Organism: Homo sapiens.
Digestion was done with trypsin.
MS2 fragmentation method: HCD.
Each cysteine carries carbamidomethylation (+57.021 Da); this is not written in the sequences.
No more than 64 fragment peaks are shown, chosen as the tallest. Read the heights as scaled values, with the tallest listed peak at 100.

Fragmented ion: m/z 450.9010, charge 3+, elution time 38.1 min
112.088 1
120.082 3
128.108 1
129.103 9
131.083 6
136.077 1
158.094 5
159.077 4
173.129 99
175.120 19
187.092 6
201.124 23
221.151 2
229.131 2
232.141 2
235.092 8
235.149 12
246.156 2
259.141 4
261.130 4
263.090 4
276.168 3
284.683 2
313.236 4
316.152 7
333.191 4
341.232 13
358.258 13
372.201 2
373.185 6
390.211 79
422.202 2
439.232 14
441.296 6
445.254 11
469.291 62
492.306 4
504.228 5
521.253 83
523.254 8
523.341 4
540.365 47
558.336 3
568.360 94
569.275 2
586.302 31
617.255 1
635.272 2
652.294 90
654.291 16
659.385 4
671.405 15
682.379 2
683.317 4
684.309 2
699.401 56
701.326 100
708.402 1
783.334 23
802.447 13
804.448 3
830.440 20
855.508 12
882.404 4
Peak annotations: y(1) +R 175.120, y(2) +A 246.156, y(3) +S 333.191, y(4) +G 390.211, y(5) +M 521.253, y(5)^2 261.130, y(6) +M 652.294, y(7) +M 783.334, y(8) +V 882.404, b(3) +RAI 341.232, b(4) +Q 469.291, b(4)^2 235.149, b(5) +V 568.360, b(5)^2 284.683, b(6) +M 699.401, b(7) +M 830.440, y(1)-NH3 158.094, y(2)-NH3 229.131, y(4)-H2O 372.201, y(4)-NH3 373.185, y(5)-NH3 504.228, y(6)-NH3 635.272, b(5)-NH3^2 276.168, b(6)-NH3 682.379, a(3) 313.236, a(4) 441.296, a(5) 540.365, a(6) 671.405, a(7) 802.447, internal-SA-CO 131.083, internal-SA 159.077, internal-MM 263.090, imm R-NH3 112.088
Ranking:
1. RAIQVMMMGSAR, 99%
Precursor error: +6.0 ppm; Share of listed intensity explained: 63%